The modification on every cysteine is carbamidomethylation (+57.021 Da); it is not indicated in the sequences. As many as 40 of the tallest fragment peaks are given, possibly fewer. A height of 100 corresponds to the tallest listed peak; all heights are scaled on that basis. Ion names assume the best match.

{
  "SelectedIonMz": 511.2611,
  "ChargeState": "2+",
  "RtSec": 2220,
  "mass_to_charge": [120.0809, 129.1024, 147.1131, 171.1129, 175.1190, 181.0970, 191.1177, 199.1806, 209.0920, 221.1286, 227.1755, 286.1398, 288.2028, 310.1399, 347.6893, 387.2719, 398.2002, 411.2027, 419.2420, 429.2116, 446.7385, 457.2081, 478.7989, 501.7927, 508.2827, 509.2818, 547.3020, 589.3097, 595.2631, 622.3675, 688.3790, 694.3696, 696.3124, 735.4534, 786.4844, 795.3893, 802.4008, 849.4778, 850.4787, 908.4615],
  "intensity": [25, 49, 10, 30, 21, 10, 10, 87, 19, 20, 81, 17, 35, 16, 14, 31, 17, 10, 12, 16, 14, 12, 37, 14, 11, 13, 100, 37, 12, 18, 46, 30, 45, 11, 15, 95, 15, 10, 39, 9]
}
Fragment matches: {"175.1190": "y1", "288.2028": "y2", "387.2719": "y3", "547.3020": "y4", "694.3696": "y5", "347.6893": "y5++", "446.7385": "y7++", "209.0920": "b2-H2O", "310.1399": "b3-H2O", "457.2081": "b4-H2O", "120.0809": "imm(F)"}
Rank 1: EPTFCVLR
Reliability: almost certain, 99%
Other candidates: none
Calculated mass: 1020.5063 Da; Share of listed intensity explained: 28%

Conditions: Sample conditions: run type: standard. Fragmented by HCD. Origin: chemical peptide synthesis.